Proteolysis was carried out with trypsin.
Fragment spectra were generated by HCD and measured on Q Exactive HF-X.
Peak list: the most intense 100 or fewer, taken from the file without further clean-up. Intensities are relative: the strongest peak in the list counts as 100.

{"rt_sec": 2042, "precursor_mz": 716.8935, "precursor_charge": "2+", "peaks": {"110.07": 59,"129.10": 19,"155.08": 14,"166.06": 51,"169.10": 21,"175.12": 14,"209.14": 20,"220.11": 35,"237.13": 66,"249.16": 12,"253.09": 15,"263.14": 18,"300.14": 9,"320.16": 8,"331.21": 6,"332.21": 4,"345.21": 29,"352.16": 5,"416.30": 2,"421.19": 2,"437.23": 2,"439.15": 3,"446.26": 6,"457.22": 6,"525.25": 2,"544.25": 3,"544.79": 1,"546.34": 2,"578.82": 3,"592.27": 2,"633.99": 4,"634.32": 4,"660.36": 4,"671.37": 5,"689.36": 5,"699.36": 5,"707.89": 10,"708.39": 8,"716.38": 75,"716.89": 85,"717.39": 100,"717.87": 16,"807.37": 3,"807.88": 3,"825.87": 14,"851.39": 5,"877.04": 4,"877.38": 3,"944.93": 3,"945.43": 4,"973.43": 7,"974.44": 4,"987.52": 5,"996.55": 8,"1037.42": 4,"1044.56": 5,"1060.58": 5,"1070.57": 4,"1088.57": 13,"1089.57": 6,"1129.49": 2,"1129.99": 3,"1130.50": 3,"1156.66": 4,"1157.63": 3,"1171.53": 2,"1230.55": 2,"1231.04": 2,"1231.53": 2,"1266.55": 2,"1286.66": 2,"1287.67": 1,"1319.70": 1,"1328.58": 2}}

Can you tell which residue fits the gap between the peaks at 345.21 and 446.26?
They sit 101.05 apart, and that matches threonine (T) (residue mass 101.05).

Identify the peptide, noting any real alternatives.
IYSLREPQTPTK (0.99)

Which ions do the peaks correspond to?
y1-H2O 129.10
a2 249.16
y3 345.21
y4 446.26
b9++ 544.79
y10++ 578.82
y11++ 660.36
y6 671.37
prec-H2O++ 707.89
prec-H2O++ M+1 708.39
prec++ 716.89
prec++ M+1 717.39
b8 987.52
a9 1060.58
b9-H2O 1070.57
b9 1088.57
b9 M+1 1089.57
b11 1286.66
b11 M+1 1287.67
y11 1319.70

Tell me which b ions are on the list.
b8, b9 and b11.